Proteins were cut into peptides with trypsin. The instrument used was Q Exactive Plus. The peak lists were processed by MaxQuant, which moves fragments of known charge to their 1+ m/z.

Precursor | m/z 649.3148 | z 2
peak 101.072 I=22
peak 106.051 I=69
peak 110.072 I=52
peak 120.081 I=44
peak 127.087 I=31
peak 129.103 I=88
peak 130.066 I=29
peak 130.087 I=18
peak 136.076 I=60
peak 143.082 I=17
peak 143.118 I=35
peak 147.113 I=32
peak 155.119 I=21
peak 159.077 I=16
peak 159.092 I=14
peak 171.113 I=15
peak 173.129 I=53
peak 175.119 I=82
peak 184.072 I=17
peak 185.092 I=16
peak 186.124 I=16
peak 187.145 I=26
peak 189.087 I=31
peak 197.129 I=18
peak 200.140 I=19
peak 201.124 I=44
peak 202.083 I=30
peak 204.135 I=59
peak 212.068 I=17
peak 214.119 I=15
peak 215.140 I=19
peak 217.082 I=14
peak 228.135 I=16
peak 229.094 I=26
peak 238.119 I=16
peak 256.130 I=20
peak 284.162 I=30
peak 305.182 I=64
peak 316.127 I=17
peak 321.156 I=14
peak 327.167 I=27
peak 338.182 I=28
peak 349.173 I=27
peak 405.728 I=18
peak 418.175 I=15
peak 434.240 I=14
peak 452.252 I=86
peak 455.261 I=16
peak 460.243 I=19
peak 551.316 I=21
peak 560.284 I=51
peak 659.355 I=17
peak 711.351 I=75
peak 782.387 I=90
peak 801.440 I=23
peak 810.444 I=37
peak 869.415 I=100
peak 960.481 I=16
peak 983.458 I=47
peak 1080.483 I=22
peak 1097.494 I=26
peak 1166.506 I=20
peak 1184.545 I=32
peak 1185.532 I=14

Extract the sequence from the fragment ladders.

The neutral mass is 1296.615 Da for the 2+ precursor at m/z 649.3148.

y-ion ladder, read starting at the C-terminus, from H2O plus a proton (19.018):
y1 147.113: +128.095 = K
y2 204.135: +57.022 = G
y3 305.182: +101.047 = T
y4 452.252: +147.070 = F
y5 551.316: +99.064 = V
y6 711.351: +160.035 = C(+57.02)
y7 782.387: +71.036 = A
y8 869.415: +87.028 = S
y9 983.458: +114.043 = N
y10 1097.494: +114.036 = N
y11 1184.545: +87.051 = S
What is left from the last y ion to MH+: 113.08 = L/I

Match: LSNNSAC(+57.02)VFTGK, calculated mass 1296.613 Da. The mass differences alone cannot distinguish L from I.

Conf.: secure
Ion assignments: 120.081 Imm-F, 129.103 y1-18, 130.087 y1-17, 147.113 y1, 159.077 internal-SA, 173.129 a2, 184.072 internal-SN-18, 186.124 y2-18, 201.124 b2, 202.083 internal-SN, 204.135 y2, 229.094 internal-NN, 305.182 y3, 316.127 internal-SNN, 418.175 internal-SAC(+57.02)V, 434.240 y4-18, 452.252 y4, 551.316 y5, 711.351 y6, 782.387 y7, 869.415 y8, 983.458 y9, 1080.483 y10-17, 1097.494 y10, 1184.545 y11